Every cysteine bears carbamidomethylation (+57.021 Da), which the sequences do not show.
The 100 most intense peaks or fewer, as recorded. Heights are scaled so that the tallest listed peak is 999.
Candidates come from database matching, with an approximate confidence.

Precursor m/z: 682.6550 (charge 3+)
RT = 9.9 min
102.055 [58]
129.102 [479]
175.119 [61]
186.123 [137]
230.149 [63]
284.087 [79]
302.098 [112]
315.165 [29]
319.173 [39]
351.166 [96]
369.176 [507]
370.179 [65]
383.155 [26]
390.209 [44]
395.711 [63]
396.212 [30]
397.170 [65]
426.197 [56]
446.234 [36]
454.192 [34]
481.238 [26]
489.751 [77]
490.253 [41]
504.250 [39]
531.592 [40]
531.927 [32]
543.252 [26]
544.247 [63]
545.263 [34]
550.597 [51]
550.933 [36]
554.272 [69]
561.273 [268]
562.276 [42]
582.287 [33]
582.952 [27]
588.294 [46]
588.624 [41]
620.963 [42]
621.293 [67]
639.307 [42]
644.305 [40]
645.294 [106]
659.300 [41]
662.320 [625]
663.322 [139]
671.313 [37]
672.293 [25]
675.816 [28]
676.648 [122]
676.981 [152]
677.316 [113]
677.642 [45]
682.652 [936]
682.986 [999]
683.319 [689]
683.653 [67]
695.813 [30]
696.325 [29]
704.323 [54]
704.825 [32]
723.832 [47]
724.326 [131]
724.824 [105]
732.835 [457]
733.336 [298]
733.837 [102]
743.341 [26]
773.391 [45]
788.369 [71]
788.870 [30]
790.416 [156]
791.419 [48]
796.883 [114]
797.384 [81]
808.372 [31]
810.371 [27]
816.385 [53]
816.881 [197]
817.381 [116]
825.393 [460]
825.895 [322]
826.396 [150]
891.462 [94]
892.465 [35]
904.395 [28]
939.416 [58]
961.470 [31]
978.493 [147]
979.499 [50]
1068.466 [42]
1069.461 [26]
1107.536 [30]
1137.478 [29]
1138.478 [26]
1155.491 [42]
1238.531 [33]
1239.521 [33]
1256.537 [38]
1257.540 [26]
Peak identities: 102.06: imm(E); 175.12: y1; 186.12: int. GK; 230.15: int. TK; 284.09: b3; 319.17: y3; 369.18: a4; 370.18: a4 isotope; 383.16: int. DD(-h2o)LG; 390.21: y4; 395.71: y8²⁺; 396.21: y8²⁺ isotope; 397.17: b4; 426.20: a5; 446.23: y9²⁺; 454.19: b5; 481.24: y10-NH3²⁺; 489.75: y10²⁺; 490.25: y10²⁺ isotope; 504.25: y5; 544.25: y6-NH3; 545.26: y11-H2O²⁺; 554.27: y11²⁺; 561.27: y6; 562.28: y6 isotope; 582.29: b6; 588.29: y18³⁺; 588.62: y18³⁺ isotope; 621.29: b7-H2O; 639.31: b7; 644.31: y7-H2O; 645.29: y7-NH3; 662.32: y7; 663.32: y7 isotope; 675.82: y13²⁺; 676.65: p-H2O³⁺; 676.98: p-H2O³⁺ isotope; 677.32: p-H2O³⁺ 2nd isotope; 682.65: p³⁺; 682.99: p³⁺ isotope; 683.32: p³⁺ 2nd isotope; 683.65: p³⁺ 3rd isotope; 695.81: y14-NH3²⁺; 696.33: b8; 704.32: y14²⁺; 704.83: y14²⁺ isotope; 723.83: y15-H2O²⁺; 724.33: y15-NH3²⁺; 724.82: y15-NH3²⁺ isotope; 732.84: y15²⁺; 733.34: y15²⁺ isotope; 733.84: y15²⁺ 2nd isotope; 743.34: b15²⁺; 773.39: y8-NH3; 788.37: y16-NH3²⁺; 788.87: y16-NH3²⁺ isotope; 790.42: y8; 791.42: y8 isotope; 796.88: y16²⁺; 797.38: y16²⁺ isotope; 810.37: b9; 816.39: y17-H2O²⁺; 816.88: y17-NH3²⁺; 817.38: y17-NH3²⁺ isotope; 825.39: y17²⁺; 825.90: y17²⁺ isotope; 826.40: y17²⁺ 2nd isotope; 891.46: y9; 892.47: y9 isotope; 939.42: b10; 961.47: y10-NH3; 978.49: y10; 979.50: y10 isotope; 1068.47: b11; 1069.46: b11 isotope; 1107.54: y11; 1137.48: b12-H2O; 1138.48: b12-H2O isotope; 1155.49: b12; 1238.53: b13-H2O; 1256.54: b13; 1257.54: b13 isotope
Shortlist:
1) ADD(-h2o)LGKGGNEESTKTGNAGSR, probability 0.70
2) AD(-h2o)DLGKGGNEESTKTGNAGSR, probability 0.10
The doubt is over which residue is modified.

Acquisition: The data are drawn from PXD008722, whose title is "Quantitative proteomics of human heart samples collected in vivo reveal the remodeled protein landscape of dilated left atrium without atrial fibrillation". Taxon: Homo sapiens. Digested with trypsin. The peptide ions were fragmented by HCD; the mass spectrometer was Q Exactive.